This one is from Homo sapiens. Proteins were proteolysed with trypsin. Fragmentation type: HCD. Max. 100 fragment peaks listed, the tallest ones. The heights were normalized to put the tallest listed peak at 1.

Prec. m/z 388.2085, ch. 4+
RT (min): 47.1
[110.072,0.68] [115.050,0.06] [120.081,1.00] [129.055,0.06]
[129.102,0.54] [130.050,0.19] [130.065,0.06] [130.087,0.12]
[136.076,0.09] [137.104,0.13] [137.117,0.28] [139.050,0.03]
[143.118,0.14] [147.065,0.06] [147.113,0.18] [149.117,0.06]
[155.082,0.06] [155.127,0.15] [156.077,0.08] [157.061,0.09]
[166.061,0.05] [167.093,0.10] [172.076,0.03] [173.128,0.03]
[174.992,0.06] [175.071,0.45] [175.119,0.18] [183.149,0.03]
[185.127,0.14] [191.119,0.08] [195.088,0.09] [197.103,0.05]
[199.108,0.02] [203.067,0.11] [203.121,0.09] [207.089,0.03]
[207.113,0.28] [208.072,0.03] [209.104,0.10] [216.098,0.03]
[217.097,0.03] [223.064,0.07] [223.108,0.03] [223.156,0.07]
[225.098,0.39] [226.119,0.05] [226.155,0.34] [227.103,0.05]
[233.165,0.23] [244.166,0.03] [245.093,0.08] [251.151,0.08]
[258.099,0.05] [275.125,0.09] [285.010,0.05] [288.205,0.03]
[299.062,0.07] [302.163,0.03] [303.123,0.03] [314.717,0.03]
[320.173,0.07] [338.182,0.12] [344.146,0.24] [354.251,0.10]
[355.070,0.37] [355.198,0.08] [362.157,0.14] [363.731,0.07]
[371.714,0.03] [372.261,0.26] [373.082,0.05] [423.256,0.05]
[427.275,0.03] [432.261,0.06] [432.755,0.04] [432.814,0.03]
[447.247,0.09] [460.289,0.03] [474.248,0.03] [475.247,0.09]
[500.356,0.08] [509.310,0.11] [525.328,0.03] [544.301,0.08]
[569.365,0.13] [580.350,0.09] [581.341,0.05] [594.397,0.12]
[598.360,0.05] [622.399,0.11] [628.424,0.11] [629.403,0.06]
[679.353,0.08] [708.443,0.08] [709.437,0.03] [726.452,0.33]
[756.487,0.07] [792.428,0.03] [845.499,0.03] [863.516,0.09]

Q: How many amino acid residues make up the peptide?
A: 13 amino acid residues.

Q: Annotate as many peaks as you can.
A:
| m/z | ion |
|---|---|
| 147.11 | y1+ |
| 372.26 | y3+ |
| 500.36 | y4+ |
| 629.40 | y5+ |
| 726.45 | y6+ |
| 363.73 | y6++ |
| 863.52 | y7+ |
| 432.26 | y7++ |
| 544.30 | y9++ |
| 203.07 | b2+ |
| 129.10 | y1-H2O+ |
| 130.09 | y1-NH3+ |
| 354.25 | y3-H2O+ |
| 708.44 | y6-H2O+ |
| 709.44 | y6-NH3+ |
| 845.50 | y7-H2O+ |
| 423.26 | y7-H2O++ |
| 175.07 | a2+ |
| 320.17 | int LSH-H2O |
| 338.18 | int LSH |
| 344.15 | int SHH-H2O |
| 355.20 | int PEK |
| 362.16 | int SHH |
| 580.35 | int PEKPK |
| 110.07 | H immonium |
| 120.08 | F immonium |

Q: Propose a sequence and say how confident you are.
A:
- DSFLSHHPEKPKK (confidence 0.99)

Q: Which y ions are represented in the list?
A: y1, y3, y4, y5, y6, y7 and y9.

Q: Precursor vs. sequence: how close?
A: The error is 0.0 ppm relative to the theoretical m/z of 388.2085.

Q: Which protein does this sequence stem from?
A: Platelet-derived growth factor receptor alpha (PDGFRA, P16234), residues 691 to 703.